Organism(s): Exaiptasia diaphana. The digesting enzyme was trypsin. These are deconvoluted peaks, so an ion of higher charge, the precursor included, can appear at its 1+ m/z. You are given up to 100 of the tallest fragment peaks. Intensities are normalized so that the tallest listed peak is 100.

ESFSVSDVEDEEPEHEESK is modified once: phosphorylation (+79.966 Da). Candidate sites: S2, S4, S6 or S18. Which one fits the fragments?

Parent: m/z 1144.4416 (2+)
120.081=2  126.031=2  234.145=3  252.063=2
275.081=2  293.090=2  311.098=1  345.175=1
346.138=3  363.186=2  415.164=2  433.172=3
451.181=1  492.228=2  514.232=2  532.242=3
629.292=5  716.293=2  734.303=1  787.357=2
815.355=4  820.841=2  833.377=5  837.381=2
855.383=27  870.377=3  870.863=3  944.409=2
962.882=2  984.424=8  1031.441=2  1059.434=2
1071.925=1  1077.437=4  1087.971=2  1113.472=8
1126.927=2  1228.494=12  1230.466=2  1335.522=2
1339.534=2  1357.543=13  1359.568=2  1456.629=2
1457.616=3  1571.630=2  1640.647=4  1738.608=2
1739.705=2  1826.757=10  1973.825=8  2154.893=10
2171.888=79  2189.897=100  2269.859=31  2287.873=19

The fragment evidence, b4 at 451.181 and y14 at 1738.608, agrees with S6 but not with S4. The assignment to S6 agrees with b4 at 451.181, y16^2+ at 962.882 and y14 at 1738.608, while the assignment to S2 does not. The signal assigned to y7 at 855.383, y10 at 1228.494 and y11 at 1357.543 is compatible with S6 and not with S18. Site: S6. Peptide: ESFSVS[Phospho]DVEDEEPEHEESK.

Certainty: 99%
Identified fragments:
| m/z | ion |
|---|---|
| 234.145 | y2 |
| 363.186 | y3 |
| 492.228 | y4 |
| 629.292 | y5 |
| 855.383 | y7 |
| 984.424 | y8 |
| 1113.472 | y9 |
| 1228.494 | y10 |
| 1357.543 | y11 |
| 1571.630 | y13 |
| 1738.608 | y14 |
| 962.882 | y16^2+ |
| 451.181 | b4 |
| 345.175 | y3-18 |
| 837.381 | y7-18 |
| 1339.534 | y11-18 |
| 1640.647 | y14-98 |
| 820.841 | y14-98^2+ |
| 1739.705 | y15-98 |
| 870.377 | y15-98^2+ |
| 1826.757 | y16-98 |
| 1973.825 | y17-98 |
| 346.138 | b3-18 |
| 433.172 | b4-18 |
| 532.242 | b5-18 |
| 734.303 | b7-98 |
| 833.377 | b8-98 |
| 1077.437 | b10-98 |
| 1335.522 | b12-98 |
| 2287.873 | precursor |
| 120.081 | immonium F |